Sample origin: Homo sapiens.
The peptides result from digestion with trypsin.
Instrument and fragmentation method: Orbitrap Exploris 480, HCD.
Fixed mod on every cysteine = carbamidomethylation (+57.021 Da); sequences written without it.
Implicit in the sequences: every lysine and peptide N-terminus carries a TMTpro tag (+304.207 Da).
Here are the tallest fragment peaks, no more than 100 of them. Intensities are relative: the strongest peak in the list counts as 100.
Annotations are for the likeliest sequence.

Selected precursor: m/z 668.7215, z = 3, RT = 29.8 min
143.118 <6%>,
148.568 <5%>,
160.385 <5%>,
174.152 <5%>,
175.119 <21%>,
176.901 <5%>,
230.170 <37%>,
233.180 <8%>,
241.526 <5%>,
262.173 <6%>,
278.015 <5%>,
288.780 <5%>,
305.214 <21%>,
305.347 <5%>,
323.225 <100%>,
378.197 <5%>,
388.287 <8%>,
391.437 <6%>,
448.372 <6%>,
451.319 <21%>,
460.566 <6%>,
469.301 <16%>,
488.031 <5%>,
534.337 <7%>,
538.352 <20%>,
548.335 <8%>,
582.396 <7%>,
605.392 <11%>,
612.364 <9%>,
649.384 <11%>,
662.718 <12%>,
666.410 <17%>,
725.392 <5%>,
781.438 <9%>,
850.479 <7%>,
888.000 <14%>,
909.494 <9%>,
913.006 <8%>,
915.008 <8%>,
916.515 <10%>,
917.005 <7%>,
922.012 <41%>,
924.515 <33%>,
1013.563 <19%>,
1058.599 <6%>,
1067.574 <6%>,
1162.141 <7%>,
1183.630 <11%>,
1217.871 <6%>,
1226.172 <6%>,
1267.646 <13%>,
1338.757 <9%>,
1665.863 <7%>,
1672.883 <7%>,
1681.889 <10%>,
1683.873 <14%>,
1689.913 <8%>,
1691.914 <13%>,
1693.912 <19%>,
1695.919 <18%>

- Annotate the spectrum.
  305.214 [whole tag], 451.319 [y1], 538.352 [y2], 666.410 [y3], 469.301 [b3 2+], 1267.646 [y9], 662.718 [precursor-H2O 3+], 649.384 [y3-NH3], 781.438 [y4], 909.494 [y5], 1338.757 [b7], 612.364 [b6 2+], 548.335 [b5 2+], 1067.574 [y7], 725.392 [b8-NH3 2+]

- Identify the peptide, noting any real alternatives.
  KAEGTQN(+0.98)QSK - confident

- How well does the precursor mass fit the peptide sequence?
  The m/z should be 668.7229 in theory, so the error is -2.1 ppm.

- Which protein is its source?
  Ribosome-binding protein 1 (RRBP1, Q9P2E9), residues 201 to 210.

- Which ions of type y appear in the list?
  y1, y2, y3, y4, y5, y7 and y9.

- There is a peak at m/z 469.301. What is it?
  That's b3 2+ at m/z 469.301, in other words the first 3 residues (KAE), charge 2+.